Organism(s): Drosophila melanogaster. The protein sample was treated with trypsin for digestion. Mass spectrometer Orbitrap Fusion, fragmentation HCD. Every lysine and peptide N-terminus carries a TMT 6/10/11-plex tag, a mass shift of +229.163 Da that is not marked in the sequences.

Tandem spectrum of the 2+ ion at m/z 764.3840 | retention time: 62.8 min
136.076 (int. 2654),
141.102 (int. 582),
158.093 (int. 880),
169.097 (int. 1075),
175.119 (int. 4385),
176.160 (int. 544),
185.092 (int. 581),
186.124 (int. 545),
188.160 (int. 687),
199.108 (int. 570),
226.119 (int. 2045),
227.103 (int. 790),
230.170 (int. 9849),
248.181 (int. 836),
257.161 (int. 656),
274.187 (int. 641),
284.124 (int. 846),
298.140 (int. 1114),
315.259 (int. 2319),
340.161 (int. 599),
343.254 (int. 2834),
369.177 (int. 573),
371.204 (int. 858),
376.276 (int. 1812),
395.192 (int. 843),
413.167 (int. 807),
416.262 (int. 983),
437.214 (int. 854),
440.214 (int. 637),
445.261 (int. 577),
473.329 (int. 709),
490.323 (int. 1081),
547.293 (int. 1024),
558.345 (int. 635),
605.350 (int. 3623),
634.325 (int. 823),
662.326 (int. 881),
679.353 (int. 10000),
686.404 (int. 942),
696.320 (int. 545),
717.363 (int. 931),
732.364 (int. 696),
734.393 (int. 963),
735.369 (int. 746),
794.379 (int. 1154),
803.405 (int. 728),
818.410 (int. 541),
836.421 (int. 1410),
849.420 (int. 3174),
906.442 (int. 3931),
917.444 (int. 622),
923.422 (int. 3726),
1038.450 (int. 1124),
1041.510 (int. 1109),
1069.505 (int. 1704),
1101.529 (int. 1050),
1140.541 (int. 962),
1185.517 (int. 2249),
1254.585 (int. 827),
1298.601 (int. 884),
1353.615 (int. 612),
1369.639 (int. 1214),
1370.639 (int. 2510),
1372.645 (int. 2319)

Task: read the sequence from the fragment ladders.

The uncharged mass of the precursor at m/z 764.3840 (2+) is 1526.753 Da.

y series | from C-terminus | start H2O + H+ (19.018):
y1 175.119: +156.101 = R
y2 274.187: +99.068 = V
y ion 679.353: +405.166 = a gap (residues unknown)
y ion 794.379: +115.026 = D
y ion 923.422: +129.043 = E
y ion 1038.450: +115.028 = D
y ion 1185.517: +147.067 = F
From the last y ion to the whole peptide (MH+): 342.24 = L/I with the terminal +229.16

Beginning at a proton (1.007), read the b ions from the N-terminus:
b1 343.254: +342.247 = L/I with the terminal +229.16
b2 490.323: +147.069 = F
b3 605.350: +115.027 = D
b4 734.393: +129.043 = E
b5 849.420: +115.027 = D
b6 906.442: +57.022 = G
b7 1069.505: +163.063 = Y
b8 1140.541: +71.036 = A
b9 1254.585: +114.044 = N
Step from the final b ion to the whole peptide (MH+ - H2O): 255.17 = possibly R + V (order not shown)

Result: LFDEDGYANVR, 1526.757 Da (calculated). These steps cannot tell L from I.

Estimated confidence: 99%
Matched peaks: 679.353 y6, 230.170 tag ion, 175.119 y1, 906.442 b6, 923.422 y8, 605.350 b3, 849.420 b5, 343.254 b1, 136.076 immonium Y, 315.259 a1, 1185.517 y10, 1069.505 b7, 794.379 y7, 1038.450 y9, 1041.510 a7, 490.323 b2, 734.393 b4, 1140.541 b8, 662.326 y6-NH3, 158.093 y1-NH3, 371.204 y3-NH3, 1254.585 b9, 257.161 y2-NH3, 274.187 y2